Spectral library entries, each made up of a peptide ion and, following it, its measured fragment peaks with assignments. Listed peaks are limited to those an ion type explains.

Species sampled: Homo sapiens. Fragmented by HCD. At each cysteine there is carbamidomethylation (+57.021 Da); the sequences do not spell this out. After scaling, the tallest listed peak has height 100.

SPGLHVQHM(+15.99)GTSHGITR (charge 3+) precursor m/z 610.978
110.072  18 = Imm-H | 157.098  20 = a2 | 175.120  10 = y1 | 185.094  14 = b2 | 224.104  10 = b3-H2O
237.136  6 = internal HV | 242.115  26 = b3 | 292.171  8 = y5^2+ | 308.174  8 = internal GLH | 327.205  16 = a4
355.200  9 = b4 | 428.728  15 = b8^2+ | 446.275  24 = y4 | 456.243  11 = y9-CH4SO^2+ | 474.252  7 = b5-H2O
488.241  16 = y9^2+ | 492.260  8 = b5 | 502.247  10 = b9^2+ | 524.771  11 = y10-CH4SO^2+ | 530.608  7 = y14^3+
549.615  33 = y15^3+ | 556.772  18 = y10^2+ | 581.966  37 = y16^3+ | 583.336  19 = y5 | 589.644  100 = precursor-CH4SO^3+
591.331  9 = b6 | 604.974  36 = precursor-H2O^3+ | 620.803  8 = y11^2+ | 706.867  26 = y13-CH4SO^2+ | 719.388  9 = b7
729.860  5 = y13-H2O^2+ | 738.865  39 = y13^2+ | 771.420  7 = y7 | 791.922  19 = y15-CH4SO^2+ | 795.412  11 = y14^2+
823.919  35 = y15^2+ | 828.439  45 = y8 | 856.448  11 = b8 | 911.477  14 = y9-CH4SO | 975.474  9 = y9
1048.533  5 = y10-CH4SO
Estimated probability: 99%

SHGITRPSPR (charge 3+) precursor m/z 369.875
110.072  6 = Imm-H | 143.119  4 = internal GI-CO | 167.094  5 = internal HG-CO | 171.114  1 = internal GI | 175.121  2 = y1
195.090  4 = internal HG | 197.105  7 = a2 | 207.089  2 = b2-H2O | 225.100  25 = b2 | 228.633  1 = y4^2+
255.146  1 = y2-NH3 | 272.173  1 = y2 | 282.122  2 = b3 | 326.683  2 = b6^2+ | 340.864  42 = y9^3+
357.209  3 = y6^2+ | 359.206  1 = y3 | 363.872  2 = precursor-H2O^3+ | 413.751  5 = y7^2+ | 428.264  2 = internal GITR
433.257  1 = y8-H2O^2+ | 433.751  2 = y8-NH3^2+ | 442.262  100 = y8^2+ | 456.260  11 = y4 | 510.792  3 = y9^2+
595.335  1 = y5-NH3 | 696.384  5 = y6-NH3
Estimated probability: 99%

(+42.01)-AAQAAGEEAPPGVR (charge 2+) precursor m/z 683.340
175.118  6 = y1 | 185.091  18 = b2 | 187.071  2 = internal GE | 200.102  33 = internal AQ | 271.139  8 = internal AQA
313.149  45 = b3 | 331.209  2 = y3 | 342.175  2 = internal AQAA | 351.202  2 = internal PPGV | 367.160  5 = b4-NH3
384.186  79 = b4 | 387.149  2 = internal AGEE | 428.259  7 = y4 | 438.198  2 = b5-NH3 | 455.223  26 = b5
508.288  7 = y5-NH3 | 512.245  12 = b6 | 525.313  100 = y5 | 582.293  4 = y12-H2O^2+ | 596.349  33 = y6
641.285  5 = b7 | 707.379  2 = y7-H2O | 725.391  22 = y7 | 770.322  2 = b8 | 854.435  12 = y8
893.447  2 = y9-H2O | 911.454  66 = y9 | 982.491  50 = y10 | 1053.529  29 = y11
Estimated probability: 99%

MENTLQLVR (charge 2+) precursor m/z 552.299
175.120  24 = y1 | 188.103  2 = internal NT-CO | 215.140  5 = internal TL | 216.099  6 = internal NT | 233.096  45 = a2
242.150  3 = internal LQ | 243.081  4 = b2-H2O | 244.093  3 = internal EN | 261.091  50 = b2 | 274.188  14 = y2
375.135  9 = b3 | 387.273  23 = y3 | 413.252  3 = y7-H2O^2+ | 458.172  5 = b4-H2O | 476.182  8 = b4
497.319  4 = y4-H2O | 498.305  4 = y4-NH3 | 515.332  49 = y4 | 543.791  2 = precursor-NH3^2+ | 571.255  4 = b5-H2O
572.246  2 = b5-NH3 | 589.267  3 = b5 | 628.416  40 = y5 | 711.452  2 = y6-H2O | 729.465  28 = y6
825.498  13 = y7-H2O | 826.487  14 = y7-NH3 | 843.508  100 = y7 | 954.542  6 = y8-H2O | 955.532  7 = y8-NH3
972.551  22 = y8
Estimated probability: 99%

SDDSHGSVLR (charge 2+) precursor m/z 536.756
110.072  10 = Imm-H | 158.093  3 = y1-NH3 | 175.072  5 = a2 | 175.120  20 = y1 | 195.088  2 = internal HG
203.067  15 = b2 | 225.099  7 = internal SH | 271.177  3 = y2-NH3 | 288.204  7 = y2 | 318.095  11 = b3
322.115  2 = internal DSH-H2O | 334.697  19 = y6^2+ | 340.127  2 = internal DSH | 369.207  1 = y7-H2O^2+ | 378.213  17 = y7^2+
387.116  3 = b4-H2O | 387.273  5 = y3 | 405.127  4 = b4 | 426.722  4 = y8-H2O^2+ | 435.727  21 = y8^2+
474.305  15 = y4 | 493.240  5 = y9^2+ | 513.316  2 = y5-H2O | 514.192  16 = a5 | 524.177  12 = b5-H2O
527.752  16 = precursor-H2O^2+ | 531.327  100 = y5 | 542.187  18 = b5 | 581.195  2 = b6-H2O | 599.208  6 = b6
668.386  30 = y6 | 686.240  3 = b7 | 737.408  2 = y7-H2O | 755.419  11 = y7 | 767.299  4 = b8-H2O
785.311  5 = b8 | 870.447  9 = y8 | 880.380  1 = b9-H2O | 898.393  7 = b9
Estimated probability: 99%